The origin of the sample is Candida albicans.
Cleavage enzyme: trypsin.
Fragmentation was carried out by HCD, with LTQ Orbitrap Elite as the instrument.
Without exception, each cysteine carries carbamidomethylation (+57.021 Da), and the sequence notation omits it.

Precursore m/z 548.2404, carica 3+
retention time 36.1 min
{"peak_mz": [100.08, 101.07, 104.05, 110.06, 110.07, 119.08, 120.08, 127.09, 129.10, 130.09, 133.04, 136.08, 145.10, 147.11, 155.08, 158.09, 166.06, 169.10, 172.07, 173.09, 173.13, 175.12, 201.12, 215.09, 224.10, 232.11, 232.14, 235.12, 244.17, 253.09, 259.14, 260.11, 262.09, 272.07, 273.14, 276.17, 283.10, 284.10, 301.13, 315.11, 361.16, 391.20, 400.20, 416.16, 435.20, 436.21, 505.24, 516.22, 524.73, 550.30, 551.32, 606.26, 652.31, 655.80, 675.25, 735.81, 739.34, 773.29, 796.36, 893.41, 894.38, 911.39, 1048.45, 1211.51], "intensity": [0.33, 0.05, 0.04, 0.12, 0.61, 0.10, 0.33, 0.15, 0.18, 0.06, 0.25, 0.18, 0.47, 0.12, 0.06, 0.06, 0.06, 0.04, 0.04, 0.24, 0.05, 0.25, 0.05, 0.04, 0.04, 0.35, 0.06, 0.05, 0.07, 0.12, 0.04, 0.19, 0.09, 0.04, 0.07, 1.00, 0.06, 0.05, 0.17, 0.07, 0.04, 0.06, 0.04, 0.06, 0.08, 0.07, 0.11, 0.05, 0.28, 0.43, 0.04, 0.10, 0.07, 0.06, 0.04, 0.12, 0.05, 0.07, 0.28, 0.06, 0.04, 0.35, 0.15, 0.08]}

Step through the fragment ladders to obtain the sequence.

Taking the precursor at m/z 548.2404 with its charge of 3+, we get a neutral mass of 1641.699 Da.

y-ion series, C-terminus onward, starting at 19.018 (water plus a proton):
y1 175.12: +156.10 = R
y2 276.17: +101.05 = T
y3 391.20: +115.03 = D
y4 505.24: +114.04 = N
y5 652.31: +147.07 = F
y6 739.34: +87.03 = S
y7 796.36: +57.02 = G
y8 911.39: +115.03 = D
y9 1048.45: +137.06 = H
y10 1211.51: +163.06 = Y
How far from the last y ion to MH+? 431.20 = a gap, left open

Combined: [431.20]YHDGSFNDTR. These steps give only the mass of each gap.

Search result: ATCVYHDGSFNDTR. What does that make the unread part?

431.20 Da is ATC[Carbamidomethyl]V, whose residues add up to 431.184.
Calculated mass 1641.684 Da; observed 1641.699 Da.

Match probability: 0.99
Fragment assignments: 276.17 (y2+); 110.07 (immonium H); 145.10 (a2+); 232.11 (int CV-CO); 911.39 (y8+); 120.08 (immonium F); 524.73 (y9++); 796.36 (y7+); 133.04 (immonium C(cam)); 175.12 (y1+); 173.09 (b2+); 260.11 (int CV); 136.08 (immonium Y); 301.13 (int YH); 1048.45 (y9+); 253.09 (int HD); 735.81 (y12++); 505.24 (y4+); 606.26 (y10++); 262.09 (int TC); 1211.51 (y10+); 652.31 (y5+); 315.11 (b3-H2O+); 416.16 (int YHD); 155.08 (b2-H2O+); 655.80 (y11++); 158.09 (y1-NH3+); 391.20 (y3+); 739.34 (y6+); 516.22 (y9-NH3++); 259.14 (y2-NH3+); 361.16 (int TCV); 400.20 (int VYH)